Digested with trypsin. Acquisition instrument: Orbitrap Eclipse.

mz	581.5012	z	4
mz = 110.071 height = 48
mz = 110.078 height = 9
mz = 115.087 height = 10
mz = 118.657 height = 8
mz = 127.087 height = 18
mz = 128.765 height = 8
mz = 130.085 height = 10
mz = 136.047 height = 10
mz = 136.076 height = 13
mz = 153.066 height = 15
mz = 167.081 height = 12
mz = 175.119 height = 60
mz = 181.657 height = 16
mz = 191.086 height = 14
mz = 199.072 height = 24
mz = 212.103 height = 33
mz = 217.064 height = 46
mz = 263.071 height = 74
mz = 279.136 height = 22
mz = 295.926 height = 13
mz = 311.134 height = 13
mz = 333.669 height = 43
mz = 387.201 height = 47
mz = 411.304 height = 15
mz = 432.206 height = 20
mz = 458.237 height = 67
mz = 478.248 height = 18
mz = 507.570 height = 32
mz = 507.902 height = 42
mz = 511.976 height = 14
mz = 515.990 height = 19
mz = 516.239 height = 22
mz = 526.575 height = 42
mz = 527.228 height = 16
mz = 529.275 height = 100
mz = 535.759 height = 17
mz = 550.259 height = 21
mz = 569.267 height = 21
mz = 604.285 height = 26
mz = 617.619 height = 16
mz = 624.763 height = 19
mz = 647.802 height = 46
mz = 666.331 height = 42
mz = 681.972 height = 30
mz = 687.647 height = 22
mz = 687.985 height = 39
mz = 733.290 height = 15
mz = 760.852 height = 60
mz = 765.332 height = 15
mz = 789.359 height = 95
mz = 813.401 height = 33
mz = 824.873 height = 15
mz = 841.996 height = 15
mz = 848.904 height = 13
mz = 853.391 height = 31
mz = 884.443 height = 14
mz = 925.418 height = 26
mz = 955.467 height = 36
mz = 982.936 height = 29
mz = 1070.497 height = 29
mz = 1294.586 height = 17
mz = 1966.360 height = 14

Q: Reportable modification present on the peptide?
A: Yes. Modification entry: oxidation on M1.

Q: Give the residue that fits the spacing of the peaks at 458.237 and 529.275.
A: Between the peaks lies a gap of 71.038, matching alanine (A), for which the residue mass is 71.037.

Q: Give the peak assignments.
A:
mz,ion
110.071,Imm-H
175.119,y1
199.072,b2-CH4SO
212.103,PN internal
263.071,b2
333.669,y6^2
387.201,y3
432.206,y12^3
458.237,y4
478.248,y9^2
507.570,y14^3
507.902,y14^3 13C
515.990,y21^4
516.239,y21^4 13C
526.575,y15^3
529.275,y5
535.759,y10^2
550.259,y16^3
569.267,y17^3
604.285,y11^2
647.802,y12^2
666.331,y6
687.647,y21^3
687.985,y21^3 13C
760.852,y14^2
789.359,y15^2
813.401,y7
824.873,y16^2
853.391,y17^2
884.443,y8
925.418,y19^2
955.467,y9
1070.497,y10
1294.586,y12

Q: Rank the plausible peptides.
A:
- M(ox)DPNGSGAGPESHDAAFHAAPDR	0.99